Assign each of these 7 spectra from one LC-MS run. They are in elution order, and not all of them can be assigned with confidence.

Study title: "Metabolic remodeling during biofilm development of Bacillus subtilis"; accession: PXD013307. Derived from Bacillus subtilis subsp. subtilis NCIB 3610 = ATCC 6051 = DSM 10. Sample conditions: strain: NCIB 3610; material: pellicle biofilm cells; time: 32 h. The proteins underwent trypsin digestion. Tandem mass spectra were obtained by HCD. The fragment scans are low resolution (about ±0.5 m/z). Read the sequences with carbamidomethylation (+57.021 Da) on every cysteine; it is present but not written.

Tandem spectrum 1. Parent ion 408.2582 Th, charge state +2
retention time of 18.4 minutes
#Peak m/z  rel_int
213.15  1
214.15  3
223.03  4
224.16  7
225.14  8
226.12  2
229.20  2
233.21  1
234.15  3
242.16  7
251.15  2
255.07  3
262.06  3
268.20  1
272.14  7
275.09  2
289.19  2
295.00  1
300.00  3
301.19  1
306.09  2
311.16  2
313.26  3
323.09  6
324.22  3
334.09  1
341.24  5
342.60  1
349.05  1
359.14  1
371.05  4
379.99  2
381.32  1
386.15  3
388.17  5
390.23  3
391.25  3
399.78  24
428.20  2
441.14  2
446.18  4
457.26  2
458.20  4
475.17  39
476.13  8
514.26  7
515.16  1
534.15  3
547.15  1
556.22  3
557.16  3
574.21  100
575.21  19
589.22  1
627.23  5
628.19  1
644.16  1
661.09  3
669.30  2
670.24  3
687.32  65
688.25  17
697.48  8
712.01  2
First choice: KLVSVNR (prob. 0.99)
Modified residues: none
Protein's organism: Bacillus subtilis
Residues whose order the peaks leave open: N6-R7
Identified fragments:
214.15  a2
224.16  b2-H2O
225.14  b2-NH3
242.16  b2
272.14  y2-NH3
289.19  y2
313.26  a3
323.09  b3-H2O
341.24  b3
388.17  y3
457.26  y4-H2O
458.20  y4-NH3
475.17  y4
476.13  y4 iso1
556.22  y5-H2O
574.21  y5
575.21  y5 iso1
687.32  y6
688.25  y6 iso1

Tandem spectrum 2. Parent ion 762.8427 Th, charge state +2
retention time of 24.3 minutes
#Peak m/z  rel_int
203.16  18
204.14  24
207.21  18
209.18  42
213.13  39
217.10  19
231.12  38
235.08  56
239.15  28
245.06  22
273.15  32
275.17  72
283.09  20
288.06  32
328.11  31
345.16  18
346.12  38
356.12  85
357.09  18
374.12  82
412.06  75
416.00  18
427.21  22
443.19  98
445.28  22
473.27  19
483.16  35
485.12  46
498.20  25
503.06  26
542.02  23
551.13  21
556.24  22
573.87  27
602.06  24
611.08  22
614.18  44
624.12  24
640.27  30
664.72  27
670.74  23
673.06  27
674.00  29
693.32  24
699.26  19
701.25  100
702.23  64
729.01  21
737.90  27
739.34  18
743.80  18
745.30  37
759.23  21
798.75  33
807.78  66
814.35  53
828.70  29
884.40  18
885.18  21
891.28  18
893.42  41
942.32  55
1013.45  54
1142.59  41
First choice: SEQAYENM[+15.9949]IPNGR (prob. 0.90)
Modified residues: oxidation on M8
Protein's organism: Bacillus subtilis
Residues whose order the peaks leave open: S1-E2, Y5-M8, N11-R13
Identified fragments:
217.10  b2
328.11  b3-NH3 or y3-H2O
345.16  b3
346.12  y3
416.00  b4
443.19  y4
551.13  a5
556.24  y5

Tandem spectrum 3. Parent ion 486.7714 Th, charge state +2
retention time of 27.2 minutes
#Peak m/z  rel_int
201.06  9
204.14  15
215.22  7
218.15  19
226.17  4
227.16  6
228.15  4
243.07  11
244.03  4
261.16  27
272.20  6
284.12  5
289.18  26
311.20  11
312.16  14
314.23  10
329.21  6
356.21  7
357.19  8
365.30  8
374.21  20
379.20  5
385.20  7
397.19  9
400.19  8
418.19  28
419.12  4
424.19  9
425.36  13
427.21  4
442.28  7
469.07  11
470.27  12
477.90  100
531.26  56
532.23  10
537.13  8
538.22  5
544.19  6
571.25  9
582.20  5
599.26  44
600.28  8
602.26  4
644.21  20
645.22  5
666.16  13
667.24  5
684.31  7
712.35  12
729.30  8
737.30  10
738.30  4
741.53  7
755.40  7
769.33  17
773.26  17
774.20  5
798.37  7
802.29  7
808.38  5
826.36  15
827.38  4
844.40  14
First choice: QAEILEAAK (prob. 0.99)
Modified residues: none
Protein's organism: Bacillus subtilis
Residues whose order the peaks leave open: none
Identified fragments:
201.06  y2-NH3
218.15  y2
272.20  y3-NH3
289.18  y3
312.16  b3-NH3
329.21  b3
400.19  y4-H2O
418.19  y4
419.12  y4 iso1
424.19  b4-H2O
442.28  b4
477.90  parent-H2O++
531.26  y5
532.23  y5 iso1
644.21  y6
645.22  y6 iso1
684.31  b6
737.30  b7-H2O
773.26  y7
774.20  y7 iso1
798.37  a8
808.38  b8-H2O
826.36  b8
844.40  y8

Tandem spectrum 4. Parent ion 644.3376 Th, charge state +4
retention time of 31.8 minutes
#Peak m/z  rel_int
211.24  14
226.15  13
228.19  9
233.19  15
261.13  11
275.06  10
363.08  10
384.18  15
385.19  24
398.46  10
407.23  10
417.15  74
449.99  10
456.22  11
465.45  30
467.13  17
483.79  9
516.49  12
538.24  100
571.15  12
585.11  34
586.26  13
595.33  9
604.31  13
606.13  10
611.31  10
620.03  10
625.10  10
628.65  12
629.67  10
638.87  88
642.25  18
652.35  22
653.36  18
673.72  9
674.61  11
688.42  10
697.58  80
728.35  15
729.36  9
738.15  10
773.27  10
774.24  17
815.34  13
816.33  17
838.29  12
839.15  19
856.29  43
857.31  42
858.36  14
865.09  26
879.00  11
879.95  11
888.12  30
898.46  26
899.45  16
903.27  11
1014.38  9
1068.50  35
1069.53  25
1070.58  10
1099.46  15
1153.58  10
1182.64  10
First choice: GGTLRENLGLGIPQHQSVLHSSHH (prob. 0.90)
Modified residues: none
Protein's organism: Bacillus subtilis
Residues whose order the peaks leave open: G1-N7, L8-G9, L10-G11, P13-Q16, V18-L19, S21-H24
Identified fragments:
275.06  y2-H2O
465.45  y12+++
467.13  y4
604.31  y5
697.58  y12++ or y19+++
728.35  b7
816.33  y7
839.15  y15++
898.46  b9
899.45  b9 iso1
903.27  y8
1014.38  y9-NH3
1068.50  b11
1069.53  b11 iso1

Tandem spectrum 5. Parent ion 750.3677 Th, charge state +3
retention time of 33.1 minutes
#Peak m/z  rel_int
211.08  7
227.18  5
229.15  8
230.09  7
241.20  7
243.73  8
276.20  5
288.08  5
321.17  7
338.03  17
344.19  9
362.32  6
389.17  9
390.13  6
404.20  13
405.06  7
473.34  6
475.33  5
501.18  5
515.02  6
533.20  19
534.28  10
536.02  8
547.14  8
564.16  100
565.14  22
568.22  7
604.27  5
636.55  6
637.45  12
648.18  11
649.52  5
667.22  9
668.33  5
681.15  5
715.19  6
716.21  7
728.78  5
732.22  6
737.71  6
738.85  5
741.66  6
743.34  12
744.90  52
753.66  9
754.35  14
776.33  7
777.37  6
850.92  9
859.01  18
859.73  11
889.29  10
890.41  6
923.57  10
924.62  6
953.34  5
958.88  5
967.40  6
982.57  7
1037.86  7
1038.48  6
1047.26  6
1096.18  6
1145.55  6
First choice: REQSIEAFRNEIQDESAAR (prob. 0.99)
Modified residues: none
Protein's organism: Bacillus subtilis
Residues whose order the peaks leave open: R1-E2, Q3-S4, I5-E6, A7-E11, S16-R19
Identified fragments:
389.17  y7++
404.20  y4
501.18  b4
533.20  y5
648.18  y6
743.34  b6
754.35  y13++
776.33  y7
859.01  b14++
889.29  y8
890.41  y8 iso1
923.57  b15++
982.57  y17++

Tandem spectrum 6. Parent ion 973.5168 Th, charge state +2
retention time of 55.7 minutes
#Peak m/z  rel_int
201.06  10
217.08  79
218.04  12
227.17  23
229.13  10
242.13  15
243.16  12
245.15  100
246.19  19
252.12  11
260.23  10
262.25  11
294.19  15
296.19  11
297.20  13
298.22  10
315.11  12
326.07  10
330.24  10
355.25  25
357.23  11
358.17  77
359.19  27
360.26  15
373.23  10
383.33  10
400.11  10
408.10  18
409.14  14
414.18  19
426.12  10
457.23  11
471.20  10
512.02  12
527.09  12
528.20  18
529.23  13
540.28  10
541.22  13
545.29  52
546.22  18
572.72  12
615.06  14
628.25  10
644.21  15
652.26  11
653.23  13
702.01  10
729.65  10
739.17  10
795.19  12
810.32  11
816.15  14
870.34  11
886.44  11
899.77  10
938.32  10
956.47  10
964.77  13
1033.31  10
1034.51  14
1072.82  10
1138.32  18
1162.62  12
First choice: MILIQNAEFELVHNFK (prob. 0.99)
Modified residues: none
Protein's organism: Bacillus subtilis
Residues whose order the peaks leave open: M1-I2, Q5-A7, E8-F9, E10-L11, F15-K16
Identified fragments:
217.08  a2
227.17  b2-H2O
245.15  b2
294.19  y2
330.24  a3
358.17  b3
359.19  b3 iso1
408.10  y3
471.20  b4
528.20  y4-NH3
545.29  y4
546.22  y4 iso1
644.21  y5
886.44  y7
964.77  parent-H2O++
1162.62  y9

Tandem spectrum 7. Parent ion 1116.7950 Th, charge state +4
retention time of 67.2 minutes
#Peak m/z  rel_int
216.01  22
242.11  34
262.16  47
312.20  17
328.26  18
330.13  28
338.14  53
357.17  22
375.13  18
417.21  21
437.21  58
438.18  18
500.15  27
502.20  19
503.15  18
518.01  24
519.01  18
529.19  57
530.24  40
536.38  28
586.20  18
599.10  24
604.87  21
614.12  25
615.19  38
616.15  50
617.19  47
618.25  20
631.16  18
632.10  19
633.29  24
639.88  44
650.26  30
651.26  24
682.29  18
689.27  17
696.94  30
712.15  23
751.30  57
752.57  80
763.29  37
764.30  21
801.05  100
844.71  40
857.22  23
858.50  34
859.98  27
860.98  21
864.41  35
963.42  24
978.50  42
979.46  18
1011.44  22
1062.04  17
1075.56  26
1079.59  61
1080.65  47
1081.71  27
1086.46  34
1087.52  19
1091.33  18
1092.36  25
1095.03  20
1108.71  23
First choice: FNLKPMDSEEAILQM[+15.9949]NMLGHNFFVFTNAETNLTNVVYR (prob. 0.30); or FNLKPM[+15.9949]DSEEAILQMNMLGHNFFVFTNAETNLTNVVYR (prob. 0.30); or FNLKPMDSEEAILQMNM[+15.9949]LGHNFFVFTNAETNLTNVVYR (prob. 0.25)
Protein's organism: Bacillus subtilis
Identified fragments (top candidate):
262.16  b2
338.14  y2
357.17  b3-H2O
375.13  b3
437.21  y3
438.18  y3 iso1
536.38  y4
604.87  y10++
633.29  y5-NH3
650.26  y5
751.30  y6
859.98  b22+++
864.41  y7
978.50  y8
979.46  y8 iso1
1079.59  y9
1080.65  y9 iso1
1086.46  b28+++